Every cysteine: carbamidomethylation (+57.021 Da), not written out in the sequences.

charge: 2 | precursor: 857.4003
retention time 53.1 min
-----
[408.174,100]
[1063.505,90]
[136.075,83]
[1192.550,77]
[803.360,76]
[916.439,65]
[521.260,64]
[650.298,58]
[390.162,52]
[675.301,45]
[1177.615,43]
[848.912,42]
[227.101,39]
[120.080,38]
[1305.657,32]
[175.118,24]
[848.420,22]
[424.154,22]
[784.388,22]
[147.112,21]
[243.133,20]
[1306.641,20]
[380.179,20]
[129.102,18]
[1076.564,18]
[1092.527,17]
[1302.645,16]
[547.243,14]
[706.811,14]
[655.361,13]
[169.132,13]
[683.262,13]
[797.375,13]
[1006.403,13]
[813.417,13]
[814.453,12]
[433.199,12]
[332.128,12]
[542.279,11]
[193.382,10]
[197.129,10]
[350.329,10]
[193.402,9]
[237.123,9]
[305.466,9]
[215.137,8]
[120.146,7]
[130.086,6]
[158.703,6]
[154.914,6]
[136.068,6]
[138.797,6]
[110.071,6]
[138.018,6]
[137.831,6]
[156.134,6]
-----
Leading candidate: [Carbamyl]-TTYLEFIQQNEER [probable]
PTMs: carbamylation on the N-terminus | Formula: C74H112N20O27 | Monoisotopic mass: 1712.8006 Da | Cleavages seen: 8 of 12 | Protein's organism: Homo sapiens | Residues whose order the peaks leave open: T1-L4
Ion assignments: y8 (1063.505), imm. Y (136.075), y9 (1192.550), y6 (803.360), y7 (916.439), y5 (675.301), imm. F (120.080), y1 (175.118), y4 (547.243), y3 (433.199)

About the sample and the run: The sample analysed here came from Homo sapiens. The protease here was trypsin. Fragmentation: HCD.